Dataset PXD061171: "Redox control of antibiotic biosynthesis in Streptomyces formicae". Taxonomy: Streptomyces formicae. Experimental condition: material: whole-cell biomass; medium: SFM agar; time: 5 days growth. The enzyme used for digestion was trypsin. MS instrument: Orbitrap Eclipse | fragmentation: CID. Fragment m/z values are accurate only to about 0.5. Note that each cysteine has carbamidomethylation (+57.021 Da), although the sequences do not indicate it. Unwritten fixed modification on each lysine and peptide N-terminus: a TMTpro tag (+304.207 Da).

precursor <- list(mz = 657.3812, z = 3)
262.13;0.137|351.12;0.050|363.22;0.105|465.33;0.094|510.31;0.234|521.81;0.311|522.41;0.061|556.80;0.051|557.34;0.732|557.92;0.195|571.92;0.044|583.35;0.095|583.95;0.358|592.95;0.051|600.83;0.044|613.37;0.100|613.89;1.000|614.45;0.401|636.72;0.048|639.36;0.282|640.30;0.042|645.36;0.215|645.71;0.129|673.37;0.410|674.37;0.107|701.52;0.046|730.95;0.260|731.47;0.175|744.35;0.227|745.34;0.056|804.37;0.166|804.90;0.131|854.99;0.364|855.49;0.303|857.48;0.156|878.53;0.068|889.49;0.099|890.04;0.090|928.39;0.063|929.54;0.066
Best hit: SPLVLDLAIAYFTSR (prob. 99%)
Modifications: only the fixed ones
Precursor error: +0.4 ppm
Source protein: Putative acyl-peptide hydrolase (KY5_6825, A0A291QK62)
Observed mass: 1969.122 Da
Order not shown by the fragments: S1-V4, L5-D6, S14-R15
Fragment annotation: 262.13 y2, 363.22 y3, 510.31 y4, 673.37 y5, 744.35 y6, 857.48 y7, 928.39 y8, 701.52 b4, 929.54 b6, 557.34 b8²⁺, 613.89 b9²⁺, 730.95 b11²⁺, 804.37 b12²⁺, 854.99 b13²⁺, 889.49 b14-H2O²⁺, 674.37 y5+i, 745.34 y6+i